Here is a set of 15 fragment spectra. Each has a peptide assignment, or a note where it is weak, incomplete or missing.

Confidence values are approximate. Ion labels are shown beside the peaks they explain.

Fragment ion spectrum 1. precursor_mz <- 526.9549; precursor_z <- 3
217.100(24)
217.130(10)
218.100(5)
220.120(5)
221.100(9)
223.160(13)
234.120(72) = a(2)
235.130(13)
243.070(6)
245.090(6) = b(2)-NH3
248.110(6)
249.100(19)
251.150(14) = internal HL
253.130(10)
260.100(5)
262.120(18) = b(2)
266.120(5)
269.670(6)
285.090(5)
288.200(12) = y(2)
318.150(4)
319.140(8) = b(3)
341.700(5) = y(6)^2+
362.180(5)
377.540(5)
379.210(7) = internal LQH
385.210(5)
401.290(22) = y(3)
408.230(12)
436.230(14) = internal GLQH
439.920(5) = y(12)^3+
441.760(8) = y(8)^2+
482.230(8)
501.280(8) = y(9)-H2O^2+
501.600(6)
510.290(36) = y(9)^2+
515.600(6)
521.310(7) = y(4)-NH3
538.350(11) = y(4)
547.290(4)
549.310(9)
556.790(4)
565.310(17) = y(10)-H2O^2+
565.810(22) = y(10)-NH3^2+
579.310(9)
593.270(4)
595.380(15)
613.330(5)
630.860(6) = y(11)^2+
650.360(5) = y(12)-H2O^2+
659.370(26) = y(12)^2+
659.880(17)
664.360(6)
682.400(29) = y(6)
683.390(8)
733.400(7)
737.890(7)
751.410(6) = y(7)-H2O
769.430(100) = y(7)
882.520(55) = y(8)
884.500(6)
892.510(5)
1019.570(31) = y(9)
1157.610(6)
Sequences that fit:
  NFGLQHLSSGHLLR | firm, 99%
Theoretical neutral mass: 1577.8427 Da
Explained intensity: 64%
Source protein: Adenylate kinase 4, mitochondrial (Ak4, Q9WUS0)
Residues: 28-41
Taxon: Rattus norvegicus
Peptide ends: one end was not made by the enzyme

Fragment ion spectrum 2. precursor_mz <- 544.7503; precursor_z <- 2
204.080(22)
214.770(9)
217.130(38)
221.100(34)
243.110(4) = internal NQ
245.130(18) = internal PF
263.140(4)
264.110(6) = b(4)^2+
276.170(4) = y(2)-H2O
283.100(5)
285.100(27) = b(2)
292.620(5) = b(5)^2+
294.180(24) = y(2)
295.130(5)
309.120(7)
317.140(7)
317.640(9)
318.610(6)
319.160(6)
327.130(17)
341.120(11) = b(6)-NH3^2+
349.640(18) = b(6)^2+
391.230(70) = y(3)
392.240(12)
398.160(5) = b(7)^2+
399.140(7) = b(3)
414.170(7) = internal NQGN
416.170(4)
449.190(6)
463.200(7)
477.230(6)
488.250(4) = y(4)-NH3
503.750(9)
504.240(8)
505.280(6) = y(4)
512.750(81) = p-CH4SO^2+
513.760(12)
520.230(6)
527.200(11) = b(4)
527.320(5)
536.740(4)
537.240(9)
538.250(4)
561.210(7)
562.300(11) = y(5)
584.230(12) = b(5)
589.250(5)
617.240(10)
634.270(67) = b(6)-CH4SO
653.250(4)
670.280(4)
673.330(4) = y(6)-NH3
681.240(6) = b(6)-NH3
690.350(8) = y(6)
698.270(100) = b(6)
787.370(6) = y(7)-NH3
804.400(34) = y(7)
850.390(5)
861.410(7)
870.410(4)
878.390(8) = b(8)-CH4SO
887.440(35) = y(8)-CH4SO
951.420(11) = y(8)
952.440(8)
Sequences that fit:
  HM[+15.9949]NQGNPFK | firm, 99%
Theoretical neutral mass: 1087.4869 Da
Explained intensity: 66%
Peptide ends: one end was not made by the enzyme

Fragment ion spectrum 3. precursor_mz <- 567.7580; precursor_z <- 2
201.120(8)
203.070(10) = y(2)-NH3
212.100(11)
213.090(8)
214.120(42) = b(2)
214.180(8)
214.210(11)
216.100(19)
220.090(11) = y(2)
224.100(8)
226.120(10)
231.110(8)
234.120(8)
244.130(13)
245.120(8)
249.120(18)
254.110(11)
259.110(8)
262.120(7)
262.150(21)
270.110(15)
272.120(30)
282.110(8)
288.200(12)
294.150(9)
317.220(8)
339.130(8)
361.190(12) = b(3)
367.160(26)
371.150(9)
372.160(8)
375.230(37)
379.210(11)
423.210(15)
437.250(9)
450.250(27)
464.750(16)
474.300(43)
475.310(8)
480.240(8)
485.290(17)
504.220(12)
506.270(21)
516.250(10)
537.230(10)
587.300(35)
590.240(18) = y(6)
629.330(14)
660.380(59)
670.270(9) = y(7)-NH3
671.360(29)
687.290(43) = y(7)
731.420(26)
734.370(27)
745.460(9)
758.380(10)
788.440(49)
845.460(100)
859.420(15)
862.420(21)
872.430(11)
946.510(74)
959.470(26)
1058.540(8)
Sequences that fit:
  VNFSPPGDTSN | fair, 80%
  anything else | speculative, 20%

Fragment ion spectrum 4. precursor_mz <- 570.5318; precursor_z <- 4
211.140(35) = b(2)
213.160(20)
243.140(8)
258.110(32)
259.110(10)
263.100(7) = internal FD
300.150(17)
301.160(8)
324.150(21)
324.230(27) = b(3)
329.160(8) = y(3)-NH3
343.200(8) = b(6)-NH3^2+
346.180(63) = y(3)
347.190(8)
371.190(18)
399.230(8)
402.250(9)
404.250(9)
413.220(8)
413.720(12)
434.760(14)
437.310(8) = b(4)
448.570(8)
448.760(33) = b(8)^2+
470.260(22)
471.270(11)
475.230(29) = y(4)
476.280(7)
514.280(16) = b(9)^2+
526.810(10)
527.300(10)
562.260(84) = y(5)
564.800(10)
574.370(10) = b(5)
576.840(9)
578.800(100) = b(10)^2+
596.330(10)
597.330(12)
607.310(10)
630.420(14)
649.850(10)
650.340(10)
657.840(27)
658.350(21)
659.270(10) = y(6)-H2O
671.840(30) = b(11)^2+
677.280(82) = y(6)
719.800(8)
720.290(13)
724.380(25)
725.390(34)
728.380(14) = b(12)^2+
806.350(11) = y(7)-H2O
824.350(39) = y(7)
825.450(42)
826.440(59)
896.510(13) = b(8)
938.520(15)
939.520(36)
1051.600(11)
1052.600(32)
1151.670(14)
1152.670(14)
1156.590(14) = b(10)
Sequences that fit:
  PLLLHQGHMEWLFDSEGNR | firm, 99%
Theoretical neutral mass: 2278.0953 Da
Explained intensity: 48%
Source protein: Alanine--glyoxylate aminotransferase 2, mitochondrial (Agxt2, Q64565)
Residues: 83-101
Taxon: Rattus norvegicus

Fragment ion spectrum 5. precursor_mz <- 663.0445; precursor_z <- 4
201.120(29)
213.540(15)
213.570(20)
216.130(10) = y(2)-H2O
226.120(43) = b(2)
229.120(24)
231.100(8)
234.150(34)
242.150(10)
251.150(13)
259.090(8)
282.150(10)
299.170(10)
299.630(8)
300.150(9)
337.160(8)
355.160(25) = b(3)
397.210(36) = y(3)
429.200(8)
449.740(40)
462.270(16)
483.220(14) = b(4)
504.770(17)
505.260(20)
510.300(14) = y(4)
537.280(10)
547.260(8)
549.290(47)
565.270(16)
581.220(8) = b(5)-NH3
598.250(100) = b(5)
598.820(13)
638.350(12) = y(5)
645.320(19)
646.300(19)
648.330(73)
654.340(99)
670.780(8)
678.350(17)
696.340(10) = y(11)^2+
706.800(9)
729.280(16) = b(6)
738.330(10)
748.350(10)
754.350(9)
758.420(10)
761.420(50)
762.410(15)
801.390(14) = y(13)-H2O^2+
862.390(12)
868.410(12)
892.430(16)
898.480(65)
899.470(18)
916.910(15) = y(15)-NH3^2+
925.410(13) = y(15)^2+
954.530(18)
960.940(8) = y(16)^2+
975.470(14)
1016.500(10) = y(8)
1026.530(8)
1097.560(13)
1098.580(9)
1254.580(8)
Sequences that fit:
  PQEQDMADDLDHHTNTYQIYSK | firm, 99%
Theoretical neutral mass: 2648.1449 Da
Explained intensity: 27%
Source protein: Glycine N-acyltransferase-like protein (Glyatl1, B1H250)
Residues: 59-80
Taxon: Rattus norvegicus

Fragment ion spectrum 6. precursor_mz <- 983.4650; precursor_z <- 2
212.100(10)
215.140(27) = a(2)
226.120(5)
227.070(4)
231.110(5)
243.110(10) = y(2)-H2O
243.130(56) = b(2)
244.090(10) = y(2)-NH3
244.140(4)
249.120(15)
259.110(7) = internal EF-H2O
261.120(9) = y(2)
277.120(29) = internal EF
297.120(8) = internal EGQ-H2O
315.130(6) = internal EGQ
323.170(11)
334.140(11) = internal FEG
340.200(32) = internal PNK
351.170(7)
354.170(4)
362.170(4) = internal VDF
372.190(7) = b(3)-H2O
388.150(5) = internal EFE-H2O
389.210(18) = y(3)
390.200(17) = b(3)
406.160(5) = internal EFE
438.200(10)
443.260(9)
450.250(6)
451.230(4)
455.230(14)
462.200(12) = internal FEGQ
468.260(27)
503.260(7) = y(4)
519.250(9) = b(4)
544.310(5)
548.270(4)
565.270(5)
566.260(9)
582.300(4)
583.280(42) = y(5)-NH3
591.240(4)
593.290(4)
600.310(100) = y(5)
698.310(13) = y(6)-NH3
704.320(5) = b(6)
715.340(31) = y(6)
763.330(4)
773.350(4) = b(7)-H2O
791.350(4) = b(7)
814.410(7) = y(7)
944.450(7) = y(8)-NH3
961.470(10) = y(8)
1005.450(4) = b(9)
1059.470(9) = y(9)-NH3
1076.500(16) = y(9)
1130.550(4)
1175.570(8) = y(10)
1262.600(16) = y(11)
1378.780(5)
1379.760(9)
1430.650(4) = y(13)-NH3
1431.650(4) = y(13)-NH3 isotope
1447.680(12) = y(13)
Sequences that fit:
  IEFEGQSVDFVDPNKQN | firm, 99%
Theoretical neutral mass: 1964.9116 Da
Explained intensity: 75%
Source protein: Carbamoyl-phosphate synthase [ammonia], mitochondrial (Cps1, P07756)
Residues: 183-199
Taxon: Rattus norvegicus
Peptide ends: one end was not made by the enzyme

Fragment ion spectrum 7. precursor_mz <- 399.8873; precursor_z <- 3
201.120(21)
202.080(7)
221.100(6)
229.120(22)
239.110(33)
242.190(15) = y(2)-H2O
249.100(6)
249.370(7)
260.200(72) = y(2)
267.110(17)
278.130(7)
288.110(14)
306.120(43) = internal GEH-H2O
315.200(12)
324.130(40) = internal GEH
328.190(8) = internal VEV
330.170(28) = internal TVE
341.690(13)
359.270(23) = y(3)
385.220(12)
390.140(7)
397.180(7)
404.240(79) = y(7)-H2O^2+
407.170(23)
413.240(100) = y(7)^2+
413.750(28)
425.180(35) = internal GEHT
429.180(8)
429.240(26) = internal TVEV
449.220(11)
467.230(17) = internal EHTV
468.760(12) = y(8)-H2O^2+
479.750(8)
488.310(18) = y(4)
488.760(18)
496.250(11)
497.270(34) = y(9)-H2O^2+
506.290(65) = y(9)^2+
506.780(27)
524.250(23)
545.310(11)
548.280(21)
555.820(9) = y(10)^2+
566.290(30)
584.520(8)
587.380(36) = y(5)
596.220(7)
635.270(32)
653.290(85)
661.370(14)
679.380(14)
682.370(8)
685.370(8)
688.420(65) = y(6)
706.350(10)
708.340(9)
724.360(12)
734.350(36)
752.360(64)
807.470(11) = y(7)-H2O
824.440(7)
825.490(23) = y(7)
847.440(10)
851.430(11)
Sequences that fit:
  SVGEHTVEVLK | firm, 99%
Theoretical neutral mass: 1196.6401 Da
Explained intensity: 50%
Source protein: Alpha-methylacyl-CoA racemase (Amacr, P70473)
Residues: 345-355
Taxon: Rattus norvegicus
Peptide ends: one end was not made by the enzyme

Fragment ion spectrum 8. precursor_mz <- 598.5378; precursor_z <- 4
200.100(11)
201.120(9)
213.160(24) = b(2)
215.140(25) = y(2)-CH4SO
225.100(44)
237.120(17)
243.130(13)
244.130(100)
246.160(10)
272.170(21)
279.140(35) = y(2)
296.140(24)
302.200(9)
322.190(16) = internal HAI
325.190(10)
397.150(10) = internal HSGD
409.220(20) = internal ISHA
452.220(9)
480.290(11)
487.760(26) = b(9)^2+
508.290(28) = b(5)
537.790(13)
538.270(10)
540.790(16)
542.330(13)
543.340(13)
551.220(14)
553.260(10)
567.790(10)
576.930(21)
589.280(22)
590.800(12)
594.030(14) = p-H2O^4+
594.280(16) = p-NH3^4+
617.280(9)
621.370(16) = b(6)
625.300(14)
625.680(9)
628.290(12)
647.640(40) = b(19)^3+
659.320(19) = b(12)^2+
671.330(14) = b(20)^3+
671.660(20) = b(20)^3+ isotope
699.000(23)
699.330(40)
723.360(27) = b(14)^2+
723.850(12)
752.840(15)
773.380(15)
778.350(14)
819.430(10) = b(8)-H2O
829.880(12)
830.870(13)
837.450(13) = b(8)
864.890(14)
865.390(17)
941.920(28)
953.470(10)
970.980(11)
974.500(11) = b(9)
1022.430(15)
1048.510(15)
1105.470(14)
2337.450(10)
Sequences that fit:
  VISHAISEHVEDAGVHSGDATLM[+15.9949] | good, 90%
Theoretical neutral mass: 2390.1172 Da
Explained intensity: 33%
Source protein: Carbamoyl-phosphate synthase [ammonia], mitochondrial (Cps1, P07756)
Residues: 1187-1209
Taxon: Rattus norvegicus
Peptide ends: one end was not made by the enzyme

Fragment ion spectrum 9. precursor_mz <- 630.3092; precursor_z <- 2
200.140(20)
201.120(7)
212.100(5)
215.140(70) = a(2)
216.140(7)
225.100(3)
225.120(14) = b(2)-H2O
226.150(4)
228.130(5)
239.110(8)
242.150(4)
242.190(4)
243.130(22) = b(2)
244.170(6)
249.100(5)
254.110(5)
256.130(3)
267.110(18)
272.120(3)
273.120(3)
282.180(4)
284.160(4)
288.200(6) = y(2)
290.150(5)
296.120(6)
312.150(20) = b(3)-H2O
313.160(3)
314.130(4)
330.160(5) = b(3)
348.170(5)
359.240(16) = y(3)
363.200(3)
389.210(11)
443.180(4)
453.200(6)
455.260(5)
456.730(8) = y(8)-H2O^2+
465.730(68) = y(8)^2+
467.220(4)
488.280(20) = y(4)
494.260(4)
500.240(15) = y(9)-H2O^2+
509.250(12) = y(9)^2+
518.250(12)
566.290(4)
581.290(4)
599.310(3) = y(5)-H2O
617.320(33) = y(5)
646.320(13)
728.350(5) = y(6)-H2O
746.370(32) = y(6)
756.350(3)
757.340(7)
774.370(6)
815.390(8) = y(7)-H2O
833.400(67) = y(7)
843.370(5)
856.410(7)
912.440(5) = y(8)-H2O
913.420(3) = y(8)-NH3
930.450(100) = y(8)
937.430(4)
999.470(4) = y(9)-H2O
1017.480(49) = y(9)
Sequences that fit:
  ELSPSEEEALR | firm, 99%
Theoretical neutral mass: 1258.6041 Da
Explained intensity: 71%
Source protein: 4-hydroxy-2-oxoglutarate aldolase, mitochondrial (Hoga1, A6JHA2)
Residues: 302-312
Taxon: Rattus norvegicus
Peptide ends: one end was not made by the enzyme

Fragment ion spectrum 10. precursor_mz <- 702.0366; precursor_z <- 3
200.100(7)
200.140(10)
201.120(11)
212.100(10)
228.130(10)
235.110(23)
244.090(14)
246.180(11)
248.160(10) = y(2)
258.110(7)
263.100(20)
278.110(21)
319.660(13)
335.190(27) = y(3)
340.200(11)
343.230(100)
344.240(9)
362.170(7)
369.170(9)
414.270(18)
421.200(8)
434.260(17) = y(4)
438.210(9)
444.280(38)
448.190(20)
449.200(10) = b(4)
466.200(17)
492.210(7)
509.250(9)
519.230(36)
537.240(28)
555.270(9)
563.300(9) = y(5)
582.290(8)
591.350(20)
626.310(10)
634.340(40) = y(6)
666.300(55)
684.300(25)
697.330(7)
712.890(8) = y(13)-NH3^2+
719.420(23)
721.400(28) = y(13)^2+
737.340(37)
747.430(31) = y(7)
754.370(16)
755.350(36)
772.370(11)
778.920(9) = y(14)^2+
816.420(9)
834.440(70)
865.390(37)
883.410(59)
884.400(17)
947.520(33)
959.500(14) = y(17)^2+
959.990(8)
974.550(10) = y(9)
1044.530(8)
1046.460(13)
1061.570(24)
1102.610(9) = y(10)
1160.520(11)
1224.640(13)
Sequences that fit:
  SVDFVDPNKQNLIAEVSTK | firm, 99%
Theoretical neutral mass: 2103.0848 Da
Explained intensity: 18%
Source protein: Carbamoyl-phosphate synthase [ammonia], mitochondrial (Cps1, P07756)
Residues: 189-207
Taxon: Rattus norvegicus
Peptide ends: one end was not made by the enzyme

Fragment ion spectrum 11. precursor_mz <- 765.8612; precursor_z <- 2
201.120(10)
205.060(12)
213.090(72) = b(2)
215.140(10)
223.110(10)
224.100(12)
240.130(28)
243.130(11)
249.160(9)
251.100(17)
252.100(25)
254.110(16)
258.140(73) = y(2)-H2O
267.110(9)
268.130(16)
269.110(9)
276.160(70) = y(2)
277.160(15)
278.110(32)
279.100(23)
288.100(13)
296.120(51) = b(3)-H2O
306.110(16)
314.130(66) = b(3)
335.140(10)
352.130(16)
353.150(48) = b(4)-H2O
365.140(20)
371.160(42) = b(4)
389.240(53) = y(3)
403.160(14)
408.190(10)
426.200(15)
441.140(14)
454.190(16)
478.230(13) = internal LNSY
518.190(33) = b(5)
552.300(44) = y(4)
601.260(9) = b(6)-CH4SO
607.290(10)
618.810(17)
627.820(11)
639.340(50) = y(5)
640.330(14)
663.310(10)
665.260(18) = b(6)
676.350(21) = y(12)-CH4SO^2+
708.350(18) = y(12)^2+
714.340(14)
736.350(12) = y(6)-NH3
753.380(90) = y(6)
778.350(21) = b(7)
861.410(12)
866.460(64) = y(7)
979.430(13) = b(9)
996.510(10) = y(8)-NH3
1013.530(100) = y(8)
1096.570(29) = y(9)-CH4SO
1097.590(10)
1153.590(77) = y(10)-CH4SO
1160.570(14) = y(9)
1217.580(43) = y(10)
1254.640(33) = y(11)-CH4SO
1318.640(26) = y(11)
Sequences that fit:
  DPTGM[+15.9949]FLNSYLEK | firm, 99%
Theoretical neutral mass: 1529.7072 Da
Explained intensity: 71%
Source protein: L-gulonolactone oxidase (Gulo, P10867)
Residues: 425-437
Taxon: Rattus norvegicus
Peptide ends: one end was not made by the enzyme

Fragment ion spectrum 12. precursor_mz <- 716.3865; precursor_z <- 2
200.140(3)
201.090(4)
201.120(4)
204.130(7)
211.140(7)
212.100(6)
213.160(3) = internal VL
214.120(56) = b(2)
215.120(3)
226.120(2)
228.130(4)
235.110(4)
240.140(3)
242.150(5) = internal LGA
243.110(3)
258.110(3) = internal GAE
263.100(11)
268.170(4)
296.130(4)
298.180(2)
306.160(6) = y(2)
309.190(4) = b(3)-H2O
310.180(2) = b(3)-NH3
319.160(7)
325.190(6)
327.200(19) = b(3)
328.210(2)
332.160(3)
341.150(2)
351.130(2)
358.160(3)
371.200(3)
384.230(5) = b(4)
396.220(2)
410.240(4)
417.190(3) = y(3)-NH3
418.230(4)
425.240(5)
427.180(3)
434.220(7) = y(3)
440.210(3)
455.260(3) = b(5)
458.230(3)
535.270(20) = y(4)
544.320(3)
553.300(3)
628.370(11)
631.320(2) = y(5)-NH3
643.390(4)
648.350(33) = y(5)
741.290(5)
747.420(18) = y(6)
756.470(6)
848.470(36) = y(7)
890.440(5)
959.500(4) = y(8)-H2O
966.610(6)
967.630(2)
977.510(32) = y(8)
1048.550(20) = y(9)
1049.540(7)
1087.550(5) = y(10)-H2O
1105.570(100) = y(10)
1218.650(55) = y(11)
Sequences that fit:
  NVLGAETVLTQMR | firm, 99%
Theoretical neutral mass: 1430.7551 Da
Explained intensity: 72%
Source protein: Heterogeneous nuclear ribonucleoprotein U-like protein 2 (Hnrnpul2, A6HZV0)
Residues: 493-505
Taxon: Rattus norvegicus
Peptide ends: one end was not made by the enzyme

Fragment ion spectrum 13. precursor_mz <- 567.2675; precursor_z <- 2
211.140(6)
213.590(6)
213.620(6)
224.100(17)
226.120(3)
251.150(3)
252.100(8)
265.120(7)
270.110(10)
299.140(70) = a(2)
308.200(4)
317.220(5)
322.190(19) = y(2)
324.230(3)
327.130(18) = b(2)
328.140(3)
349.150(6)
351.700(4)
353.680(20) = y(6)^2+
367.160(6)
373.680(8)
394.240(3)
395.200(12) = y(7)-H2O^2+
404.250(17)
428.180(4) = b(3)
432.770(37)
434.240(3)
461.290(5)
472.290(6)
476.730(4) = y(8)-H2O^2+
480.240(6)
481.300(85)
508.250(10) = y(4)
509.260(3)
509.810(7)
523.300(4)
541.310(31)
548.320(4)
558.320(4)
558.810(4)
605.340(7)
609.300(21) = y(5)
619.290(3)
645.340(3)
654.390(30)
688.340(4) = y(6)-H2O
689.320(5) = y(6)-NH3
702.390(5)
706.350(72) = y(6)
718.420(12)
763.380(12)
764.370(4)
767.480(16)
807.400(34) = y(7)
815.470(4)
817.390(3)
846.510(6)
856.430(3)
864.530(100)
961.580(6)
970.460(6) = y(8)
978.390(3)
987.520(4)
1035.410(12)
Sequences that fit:
  YYTPTGEFR | firm, 99%
Theoretical neutral mass: 1132.5189 Da
Explained intensity: 35%
Source protein: Dolichyl-diphosphooligosaccharide--protein glycosyltransferase subunit STT3A (Stt3a, A0A8I6AND0)
Residues: 665-673
Taxon: Rattus norvegicus
Peptide ends: one end was not made by the enzyme

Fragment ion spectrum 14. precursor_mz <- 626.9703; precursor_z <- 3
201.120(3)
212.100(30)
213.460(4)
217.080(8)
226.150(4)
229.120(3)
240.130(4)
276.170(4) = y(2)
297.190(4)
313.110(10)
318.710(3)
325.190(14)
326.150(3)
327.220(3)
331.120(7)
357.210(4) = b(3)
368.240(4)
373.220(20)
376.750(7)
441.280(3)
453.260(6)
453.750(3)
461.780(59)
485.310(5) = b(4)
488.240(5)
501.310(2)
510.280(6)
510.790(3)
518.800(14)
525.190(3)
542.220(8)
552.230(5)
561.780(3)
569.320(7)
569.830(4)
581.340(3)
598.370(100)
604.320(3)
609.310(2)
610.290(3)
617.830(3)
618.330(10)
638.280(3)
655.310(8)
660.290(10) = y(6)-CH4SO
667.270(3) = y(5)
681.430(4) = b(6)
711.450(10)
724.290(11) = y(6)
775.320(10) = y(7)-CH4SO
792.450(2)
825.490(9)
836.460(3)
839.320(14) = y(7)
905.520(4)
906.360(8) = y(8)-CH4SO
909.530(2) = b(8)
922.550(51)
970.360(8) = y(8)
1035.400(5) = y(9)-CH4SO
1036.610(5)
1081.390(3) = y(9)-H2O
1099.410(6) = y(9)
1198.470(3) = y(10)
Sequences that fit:
  KVEKPVVEMDGDEM[+15.9949]TR | good, 90%
Theoretical neutral mass: 1877.8863 Da
Explained intensity: 17%
Peptide ends: one end was not made by the enzyme

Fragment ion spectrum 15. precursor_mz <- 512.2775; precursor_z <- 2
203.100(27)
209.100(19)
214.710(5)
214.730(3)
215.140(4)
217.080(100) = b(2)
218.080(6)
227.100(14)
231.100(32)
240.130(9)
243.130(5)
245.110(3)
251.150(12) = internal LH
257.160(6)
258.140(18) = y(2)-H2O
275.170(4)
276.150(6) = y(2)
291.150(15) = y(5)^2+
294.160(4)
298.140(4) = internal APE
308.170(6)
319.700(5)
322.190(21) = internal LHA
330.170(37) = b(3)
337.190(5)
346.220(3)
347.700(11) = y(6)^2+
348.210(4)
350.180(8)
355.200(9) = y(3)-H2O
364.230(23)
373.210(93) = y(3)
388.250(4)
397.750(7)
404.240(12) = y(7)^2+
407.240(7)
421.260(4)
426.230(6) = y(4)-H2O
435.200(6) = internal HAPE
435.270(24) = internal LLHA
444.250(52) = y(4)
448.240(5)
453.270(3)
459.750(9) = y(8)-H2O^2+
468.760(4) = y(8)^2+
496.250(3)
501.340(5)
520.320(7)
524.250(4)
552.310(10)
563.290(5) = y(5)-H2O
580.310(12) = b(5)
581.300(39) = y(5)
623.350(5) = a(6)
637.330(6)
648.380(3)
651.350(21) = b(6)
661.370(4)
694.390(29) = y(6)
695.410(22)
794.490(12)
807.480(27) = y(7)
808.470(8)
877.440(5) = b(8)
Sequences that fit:
  SELLHAPEK | firm, 99%
Theoretical neutral mass: 1022.5397 Da
Explained intensity: 65%
Source protein: Epoxide hydrolase 1 (Ephx1, P07687)
Residues: 403-411
Taxon: Rattus norvegicus
Peptide ends: one end was not made by the enzyme

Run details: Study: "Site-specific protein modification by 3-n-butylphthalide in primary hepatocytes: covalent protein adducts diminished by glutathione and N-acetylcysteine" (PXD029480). Organism of origin: Rattus norvegicus. Digestion protease: trypsin. Instrument: Q Exactive HF-X.